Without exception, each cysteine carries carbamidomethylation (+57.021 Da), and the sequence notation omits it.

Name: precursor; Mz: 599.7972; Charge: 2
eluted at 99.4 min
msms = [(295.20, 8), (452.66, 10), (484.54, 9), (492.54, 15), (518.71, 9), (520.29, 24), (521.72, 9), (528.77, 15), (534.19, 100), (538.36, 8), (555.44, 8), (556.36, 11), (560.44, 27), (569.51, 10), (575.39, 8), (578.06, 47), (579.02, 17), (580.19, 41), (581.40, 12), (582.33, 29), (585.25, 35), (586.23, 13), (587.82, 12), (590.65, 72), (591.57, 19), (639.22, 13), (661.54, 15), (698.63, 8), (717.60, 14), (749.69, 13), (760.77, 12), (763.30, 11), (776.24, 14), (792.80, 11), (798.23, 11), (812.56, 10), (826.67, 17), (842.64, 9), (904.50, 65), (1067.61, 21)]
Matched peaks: 295.20 y2, 538.36 y4, 639.22 y5, 560.44 b5, 661.54 b6, 904.50 b8, 1067.61 b9, 520.29 y4-18, 534.19 b9^2+ or y9-18^2+, 590.65 prec-18^2+
Putative IDs:
- [+43.0058]-AARAFTDQYI [0.40]
- something unlisted [0.60]
Observed mass: 1197.580 Da

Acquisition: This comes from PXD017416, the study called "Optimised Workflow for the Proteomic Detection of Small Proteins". Origin (species): Bacillus subtilis subsp. subtilis str. 168. The sample: strain: 168 trp+; material: cells; extract: Lys-C digest; method: LTQ Orbitrap Elite, CID. Fragmentation was done with CID. MS2 resolution: low (0.5 m/z tolerance).